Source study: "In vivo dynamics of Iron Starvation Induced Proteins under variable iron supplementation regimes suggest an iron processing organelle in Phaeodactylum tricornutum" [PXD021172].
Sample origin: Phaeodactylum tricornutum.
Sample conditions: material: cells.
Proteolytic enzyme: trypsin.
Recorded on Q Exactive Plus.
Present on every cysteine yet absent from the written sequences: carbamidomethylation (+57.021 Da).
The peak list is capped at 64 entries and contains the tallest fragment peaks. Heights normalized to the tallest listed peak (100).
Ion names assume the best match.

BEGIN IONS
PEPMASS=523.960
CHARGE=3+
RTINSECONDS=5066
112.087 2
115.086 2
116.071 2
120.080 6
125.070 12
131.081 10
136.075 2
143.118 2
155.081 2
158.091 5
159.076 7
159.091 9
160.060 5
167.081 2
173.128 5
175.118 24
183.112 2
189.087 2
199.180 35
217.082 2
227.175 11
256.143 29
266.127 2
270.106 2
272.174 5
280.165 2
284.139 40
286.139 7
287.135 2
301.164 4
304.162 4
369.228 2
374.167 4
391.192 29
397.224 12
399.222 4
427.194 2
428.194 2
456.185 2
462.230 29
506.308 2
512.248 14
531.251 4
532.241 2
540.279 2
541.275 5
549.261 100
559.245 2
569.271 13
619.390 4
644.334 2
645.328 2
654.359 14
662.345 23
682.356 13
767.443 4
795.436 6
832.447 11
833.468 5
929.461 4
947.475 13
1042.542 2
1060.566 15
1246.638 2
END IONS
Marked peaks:
  175.12 y1
  304.16 y2
  391.19 y3
  462.23 y4
  549.26 y5
  662.35 y6
  832.45 y8
  947.48 y9
  1060.57 y10
  1246.64 y11
  227.18 b2
  795.44 b7
  158.09 y1-NH3
  287.14 y2-NH3
  374.17 y3-NH3
  531.25 y5-H2O
  266.13 y5-H2O²⁺
  644.33 y6-H2O
  929.46 y9-H2O
  1042.54 y10-H2O
  199.18 a2
  767.44 a7
  131.08 int(SA-CO)
  159.08 int(SA)
  189.09 int(SE-CO)
  217.08 int(SE)
  256.14 int(PW-CO)
  284.14 int(PW)
  286.14 int(IDG)
  397.22 int(LPW)
  399.22 int(IDGL)
  512.25 int(PWID)
  569.27 int(PWIDG)
  682.36 int(PWIDGL)
  112.09 imm R-NH3
  159.09 imm W
Best match: LLPWIDGLLSASER
Match confidence: confident, 99%
Explained intensity: 83%; Protein's organism: Phaeodactylum tricornutum; Precursor neutral mass: 1568.858 Da; Order not shown by the fragments: none